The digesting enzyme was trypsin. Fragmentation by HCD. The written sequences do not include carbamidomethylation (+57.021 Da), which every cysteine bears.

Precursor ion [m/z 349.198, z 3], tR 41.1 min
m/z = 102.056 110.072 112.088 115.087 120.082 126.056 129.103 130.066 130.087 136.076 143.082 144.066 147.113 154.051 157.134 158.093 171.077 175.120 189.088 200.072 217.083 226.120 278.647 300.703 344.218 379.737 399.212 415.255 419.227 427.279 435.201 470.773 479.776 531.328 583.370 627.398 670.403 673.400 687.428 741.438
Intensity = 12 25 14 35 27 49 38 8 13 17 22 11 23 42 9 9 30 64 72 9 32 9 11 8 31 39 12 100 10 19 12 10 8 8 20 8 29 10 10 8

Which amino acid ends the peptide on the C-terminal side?
The residue is arginine (R).

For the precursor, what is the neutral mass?
1044.572 Da [(m/z − 1.00728) × 3].

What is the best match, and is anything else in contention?
SEAASGVLRR (prob. 99%)

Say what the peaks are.
415.255	y8(2+)
189.088	a2
175.120	y1
379.737	y7(2+)
115.087	int AA-CO
217.083	b2
344.218	y6(2+)
670.403	y6-NH3
143.082	int AA
583.370	y5-NH3
427.279	y3-NH3
112.088	Imm-R-NH3
102.056	Imm-E
687.428	y6
470.773	y9-H2O(2+)
158.093	y1-NH3
479.776	y9(2+)
741.438	y7-NH3
300.703	y5(2+)

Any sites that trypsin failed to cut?
1, after R9.

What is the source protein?
Zinc finger protein 185 (ZNF185, O15231), residues 178 to 187.

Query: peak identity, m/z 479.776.
The m/z 479.776 peak is y9(2+), meaning the last 9 residues (EAASGVLRR), charge 2+.

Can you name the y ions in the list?
y1, y5, y6, y7, y8 and y9.